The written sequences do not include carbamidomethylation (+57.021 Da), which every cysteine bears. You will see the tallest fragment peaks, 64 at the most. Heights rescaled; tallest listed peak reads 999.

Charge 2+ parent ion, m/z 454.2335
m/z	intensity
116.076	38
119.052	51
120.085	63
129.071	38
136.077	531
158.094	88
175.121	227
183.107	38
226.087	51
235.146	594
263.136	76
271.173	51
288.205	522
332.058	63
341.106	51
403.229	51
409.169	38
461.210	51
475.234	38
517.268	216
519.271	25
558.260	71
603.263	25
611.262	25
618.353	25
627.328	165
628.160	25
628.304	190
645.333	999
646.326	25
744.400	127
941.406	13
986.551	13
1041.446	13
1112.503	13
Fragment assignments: y(1) (175.121), y(2) (288.205), y(3) (403.229), y(4) (517.268), y(5) (645.333), y(6) (744.400), b(2) (263.136), y(1)-NH3 (158.094), y(2)-NH3 (271.173), y(5)-H2O (627.328), y(5)-NH3 (628.304), a(2) (235.146), imm. Y (136.077)
Proposed peptide: YVQNDLR
Confidence in the match: 99%
PTMs: none
Chemical formula: C39H62N12O13
Calculated monoisotopic mass: 906.4559 Da
Error: -3.8 ppm
Matched intensity: 83%
Backbone bonds with an ion: 6 of 6
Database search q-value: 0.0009
Precursor neutral mass: 906.452 Da

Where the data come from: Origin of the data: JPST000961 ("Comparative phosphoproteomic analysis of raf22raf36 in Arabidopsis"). Origin (species): Arabidopsis thaliana. Digestion enzyme: trypsin. Data acquired on TripleTOF 5600.